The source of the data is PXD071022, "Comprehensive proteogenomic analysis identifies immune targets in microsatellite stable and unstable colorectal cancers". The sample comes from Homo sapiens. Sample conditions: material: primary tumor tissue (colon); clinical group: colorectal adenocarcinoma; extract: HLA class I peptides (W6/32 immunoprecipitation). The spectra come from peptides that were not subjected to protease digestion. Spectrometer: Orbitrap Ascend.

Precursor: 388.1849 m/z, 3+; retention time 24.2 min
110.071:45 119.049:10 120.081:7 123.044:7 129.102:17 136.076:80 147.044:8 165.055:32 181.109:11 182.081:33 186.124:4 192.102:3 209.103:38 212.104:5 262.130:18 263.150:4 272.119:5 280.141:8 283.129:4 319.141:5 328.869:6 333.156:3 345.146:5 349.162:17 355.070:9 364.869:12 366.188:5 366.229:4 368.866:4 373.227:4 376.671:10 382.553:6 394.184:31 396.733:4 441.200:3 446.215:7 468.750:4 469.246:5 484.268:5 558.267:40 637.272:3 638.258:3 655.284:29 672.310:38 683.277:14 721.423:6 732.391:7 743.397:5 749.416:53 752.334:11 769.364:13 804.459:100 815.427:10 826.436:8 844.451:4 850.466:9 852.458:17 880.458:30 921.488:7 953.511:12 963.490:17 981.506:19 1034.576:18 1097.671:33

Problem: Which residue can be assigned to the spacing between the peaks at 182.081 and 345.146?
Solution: With a residue mass of 163.063, tyrosine (Y) matches the gap of 163.065.

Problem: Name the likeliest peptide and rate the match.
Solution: HAANPNGRYY (confidence 99%)

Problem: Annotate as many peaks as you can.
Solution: 182.081 y1+, 345.146 y2+, 558.267 y4+, 672.310 y5+, 769.364 y6+, 209.103 b2+, 280.141 b3+, 394.184 b4+, 655.284 y5-NH3+, 752.334 y6-NH3+, 376.671 y6-NH3++, 262.130 b3-H2O+, 181.109 a2+, 366.188 a4+, 212.104 int NP, 110.071 immonium H, 136.076 immonium Y

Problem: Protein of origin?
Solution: Fibrinogen beta chain (FGB, P02675), residues 438 to 447.